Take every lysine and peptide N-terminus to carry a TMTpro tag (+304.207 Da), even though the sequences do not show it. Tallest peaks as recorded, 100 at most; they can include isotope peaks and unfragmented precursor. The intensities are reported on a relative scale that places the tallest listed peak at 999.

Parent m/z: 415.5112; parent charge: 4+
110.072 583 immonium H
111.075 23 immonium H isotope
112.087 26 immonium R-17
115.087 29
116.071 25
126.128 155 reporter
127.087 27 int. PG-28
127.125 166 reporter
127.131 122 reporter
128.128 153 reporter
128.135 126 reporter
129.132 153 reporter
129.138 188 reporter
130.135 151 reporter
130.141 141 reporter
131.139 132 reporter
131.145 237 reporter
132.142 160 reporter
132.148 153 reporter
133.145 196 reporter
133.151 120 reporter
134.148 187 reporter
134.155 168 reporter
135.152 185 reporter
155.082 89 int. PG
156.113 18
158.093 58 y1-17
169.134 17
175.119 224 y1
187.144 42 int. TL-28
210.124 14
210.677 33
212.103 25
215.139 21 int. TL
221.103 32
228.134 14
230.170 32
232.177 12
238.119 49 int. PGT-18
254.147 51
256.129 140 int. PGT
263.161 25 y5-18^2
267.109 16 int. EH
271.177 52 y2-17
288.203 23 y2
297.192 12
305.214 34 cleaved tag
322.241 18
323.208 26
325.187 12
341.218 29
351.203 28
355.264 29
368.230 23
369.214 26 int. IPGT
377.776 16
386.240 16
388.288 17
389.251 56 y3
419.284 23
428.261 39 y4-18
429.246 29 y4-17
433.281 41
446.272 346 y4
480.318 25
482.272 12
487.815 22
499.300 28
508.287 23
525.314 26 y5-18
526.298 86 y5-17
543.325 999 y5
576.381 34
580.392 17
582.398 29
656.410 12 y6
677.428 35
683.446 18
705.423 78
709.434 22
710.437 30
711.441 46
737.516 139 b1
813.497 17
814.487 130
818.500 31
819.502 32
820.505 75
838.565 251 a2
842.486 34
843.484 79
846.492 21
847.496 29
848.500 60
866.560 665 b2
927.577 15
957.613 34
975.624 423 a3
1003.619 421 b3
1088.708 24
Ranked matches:
1) KEHIPGTLR (confidence 99%)
Chemical formula: C62[13C]14H129N17[15N]4O19; Error: +1.9 ppm; Intensity explained: 83%; Backbone bonds with an ion: 8 of 8; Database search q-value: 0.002; Protein: Pyruvate dehydrogenase protein X component, mitochondrial (PDHX, O00330); Position in protein: 173-181; Taxon: Homo sapiens; Observed mass: 1658.016 Da; Order not shown by the fragments: none

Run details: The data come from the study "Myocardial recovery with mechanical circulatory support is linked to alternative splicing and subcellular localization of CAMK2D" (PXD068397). The sample originates from Homo sapiens. Proteins were proteolysed with trypsin. Which instrument? Q Exactive HF-X. These are deconvoluted peaks, so an ion of higher charge, the precursor included, can appear at its 1+ m/z.